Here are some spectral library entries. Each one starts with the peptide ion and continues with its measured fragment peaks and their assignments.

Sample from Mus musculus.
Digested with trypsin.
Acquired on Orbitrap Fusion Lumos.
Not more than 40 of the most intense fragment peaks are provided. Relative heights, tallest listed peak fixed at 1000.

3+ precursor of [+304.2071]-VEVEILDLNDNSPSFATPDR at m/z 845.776
102.0554:89 (immonium E)
110.0719:91
120.0813:67 (immonium F)
136.0762:79
175.1195:371 (y1)
185.0925:62 (int. SP)
201.1243:103 (int. EV-28)
229.1200:89 (int. EV)
230.1149:94
230.1711:44
242.1514:46
342.2040:58 (int. VEI)
358.1701:119
370.1729:92 (y3-17)
376.2903:48 (a1)
381.2222:42
387.2009:159 (y3)
404.2830:171 (b1)
451.3207:51
471.2563:70
472.2617:81
488.2500:95 (y4)
533.3277:271 (b2)
559.2837:96 (y5)
632.3941:299 (b3)
706.3571:69 (y6)
733.4434:69 (a4)
761.4399:1000 (b4)
793.3977:81 (y7)
802.4644:280
828.4744:133
874.5210:327 (b5)
890.4393:282 (y8)
977.4732:59 (y9)
987.6091:48 (b6)
1091.5154:91 (y10)
1092.5326:51
1102.6344:146 (b7)
1206.5558:66 (y11)
1320.5823:64 (y12)
Probability correct: 0.99